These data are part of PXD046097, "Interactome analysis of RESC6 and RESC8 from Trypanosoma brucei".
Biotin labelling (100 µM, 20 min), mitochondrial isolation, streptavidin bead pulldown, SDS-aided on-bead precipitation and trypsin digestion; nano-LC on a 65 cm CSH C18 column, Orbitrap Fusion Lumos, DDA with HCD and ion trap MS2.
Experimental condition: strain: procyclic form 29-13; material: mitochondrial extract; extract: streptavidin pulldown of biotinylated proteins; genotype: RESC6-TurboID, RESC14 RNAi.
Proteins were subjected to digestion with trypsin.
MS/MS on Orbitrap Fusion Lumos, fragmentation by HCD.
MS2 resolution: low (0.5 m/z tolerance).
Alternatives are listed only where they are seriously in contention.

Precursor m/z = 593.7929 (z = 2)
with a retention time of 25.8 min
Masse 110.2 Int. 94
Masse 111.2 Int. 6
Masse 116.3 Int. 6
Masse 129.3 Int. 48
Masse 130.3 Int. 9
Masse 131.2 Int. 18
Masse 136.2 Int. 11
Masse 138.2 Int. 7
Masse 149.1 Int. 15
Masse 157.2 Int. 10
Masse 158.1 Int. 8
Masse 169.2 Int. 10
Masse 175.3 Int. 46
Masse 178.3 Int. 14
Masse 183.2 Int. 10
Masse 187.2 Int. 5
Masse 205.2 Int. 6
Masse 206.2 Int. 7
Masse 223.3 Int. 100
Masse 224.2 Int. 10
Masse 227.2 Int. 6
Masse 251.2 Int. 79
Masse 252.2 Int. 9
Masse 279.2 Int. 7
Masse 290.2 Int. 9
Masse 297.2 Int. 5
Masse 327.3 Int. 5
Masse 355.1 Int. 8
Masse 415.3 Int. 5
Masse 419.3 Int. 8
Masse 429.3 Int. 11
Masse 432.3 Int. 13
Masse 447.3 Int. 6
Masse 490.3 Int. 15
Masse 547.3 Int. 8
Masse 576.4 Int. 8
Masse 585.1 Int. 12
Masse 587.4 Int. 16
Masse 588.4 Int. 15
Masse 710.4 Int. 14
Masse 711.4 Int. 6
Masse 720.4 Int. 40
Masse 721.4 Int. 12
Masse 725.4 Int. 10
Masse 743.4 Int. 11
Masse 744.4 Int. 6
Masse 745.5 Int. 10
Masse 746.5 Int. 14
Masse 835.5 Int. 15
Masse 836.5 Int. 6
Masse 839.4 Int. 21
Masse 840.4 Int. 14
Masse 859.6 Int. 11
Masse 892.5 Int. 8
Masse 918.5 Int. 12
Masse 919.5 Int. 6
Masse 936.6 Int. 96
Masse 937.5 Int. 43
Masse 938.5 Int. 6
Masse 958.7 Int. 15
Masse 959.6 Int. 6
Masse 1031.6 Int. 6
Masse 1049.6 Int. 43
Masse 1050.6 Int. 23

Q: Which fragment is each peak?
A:
| m/z | ion |
|---|---|
| 175.3 | y1 |
| 290.2 | y2 |
| 490.3 | y4 |
| 720.4 | y6 |
| 835.5 | y7 |
| 936.6 | y8 |
| 1049.6 | y9 |
| 251.2 | b2 |
| 157.2 | y1-H2O |
| 918.5 | y8-H2O |
| 1031.6 | y9-H2O |
| 223.3 | a2 |
| 585.1 | p-H2O++ |
| 721.4 | y6 iso1 |
| 836.5 | y7 iso1 |
| 937.5 | y8 iso1 |
| 1050.6 | y9 iso1 |

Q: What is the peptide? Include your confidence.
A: HLTDTELSDR
How sure: almost certain, 99%